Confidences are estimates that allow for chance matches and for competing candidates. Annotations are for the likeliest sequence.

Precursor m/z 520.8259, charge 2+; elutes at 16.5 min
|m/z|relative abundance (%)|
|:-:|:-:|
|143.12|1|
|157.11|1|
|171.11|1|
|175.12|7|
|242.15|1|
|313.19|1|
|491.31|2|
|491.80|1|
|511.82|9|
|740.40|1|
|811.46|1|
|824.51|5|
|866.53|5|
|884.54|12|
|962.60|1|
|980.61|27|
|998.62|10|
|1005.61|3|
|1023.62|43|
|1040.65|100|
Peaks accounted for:
mz,ion
175.12,y1
171.11,b2
242.15,b3
313.19,b4
866.53,b9
157.11,y1-H2O
143.12,a2
511.82,precursor-H2O^2+
1040.65,precursor
Peptide: AVAAVAARRR (confidence 0.90)
Modifications: none
Chemical formula: C43H81N19O11
Calculated monoisotopic mass: 1039.6363 Da
Precursor mass error: +0.9 ppm
Species: Homo sapiens
Order taken from the database: A1-V2, V5-R9

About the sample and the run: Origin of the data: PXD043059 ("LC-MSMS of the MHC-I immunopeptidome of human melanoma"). The sample was sourced from Homo sapiens. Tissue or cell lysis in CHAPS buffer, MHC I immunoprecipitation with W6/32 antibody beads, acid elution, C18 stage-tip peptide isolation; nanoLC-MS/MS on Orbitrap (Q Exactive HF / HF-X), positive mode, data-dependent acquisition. Experimental condition: extract: MHC class I immunoprecipitated peptides. The analysis was done without digesting the sample with a protease.